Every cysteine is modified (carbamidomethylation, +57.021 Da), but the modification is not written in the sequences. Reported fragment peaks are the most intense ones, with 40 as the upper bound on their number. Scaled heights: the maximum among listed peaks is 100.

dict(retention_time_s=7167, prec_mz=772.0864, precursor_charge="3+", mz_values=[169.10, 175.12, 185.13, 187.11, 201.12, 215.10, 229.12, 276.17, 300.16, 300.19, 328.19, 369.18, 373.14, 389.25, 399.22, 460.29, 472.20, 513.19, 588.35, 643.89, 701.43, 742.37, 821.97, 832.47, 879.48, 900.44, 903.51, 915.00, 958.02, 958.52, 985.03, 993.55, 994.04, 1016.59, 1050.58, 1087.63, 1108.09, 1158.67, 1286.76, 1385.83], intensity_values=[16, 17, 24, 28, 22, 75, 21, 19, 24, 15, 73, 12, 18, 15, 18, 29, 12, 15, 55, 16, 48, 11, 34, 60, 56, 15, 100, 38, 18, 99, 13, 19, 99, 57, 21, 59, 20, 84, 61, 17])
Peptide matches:
#1 VDIASAN[Deamidated]GEAVKAAIAMIQALTR | 99%
Modifications: deamidation on N7 | Monoisotopic mass: 2313.2362 Da | Precursor mass error: +0.5 ppm | Bonds covered: 20 of 22 | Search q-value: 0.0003 | Protein match: Polyribonucleotide nucleotidyltransferase (pnp, Q1DAM1) | Location: 595-617 | Species: Myxococcus xanthus | Observed mass: 2313.237 Da | Order not fixed by the main ion series: G8-A10
Peak labels: 175.12 is y1 +R | 276.17 is y2 +T | 389.25 is y3 +L | 460.29 is y4 +A | 588.35 is y5 +Q | 701.43 is y6 +I | 832.47 is y7 +M | 903.51 is y8 +A | 1016.59 is y9 +I | 1087.63 is y10 +A | 1158.67 is y11 +A | 1286.76 is y12 +K | 643.89 is y12²⁺ | 1385.83 is y13 +V | 821.97 is y16²⁺ +GEA | 879.48 is y17²⁺ +N[Deamidated] | 915.00 is y18²⁺ +A | 958.52 is y19²⁺ +S | 994.04 is y20²⁺ +A | 1050.58 is y21²⁺ +I | 1108.09 is y22²⁺ +D | 215.10 is b2 +VD | 328.19 is b3 +I | 399.22 is b4 +A | 985.03 is y20-H2O²⁺ | 187.11 is a2 | 300.19 is a3 | 185.13 is internal-IA | 201.12 is internal-DI-CO | 229.12 is internal-DI | 300.16 is internal-DIA | 373.14 is internal-AN[Deamidated]GE

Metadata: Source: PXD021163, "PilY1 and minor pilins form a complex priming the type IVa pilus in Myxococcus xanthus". The sample was prepared from Myxococcus xanthus DK 1622. The sample: strain: DK1622 derivative. Enzyme used for proteolysis: trypsin. Note that the instrument was Q Exactive.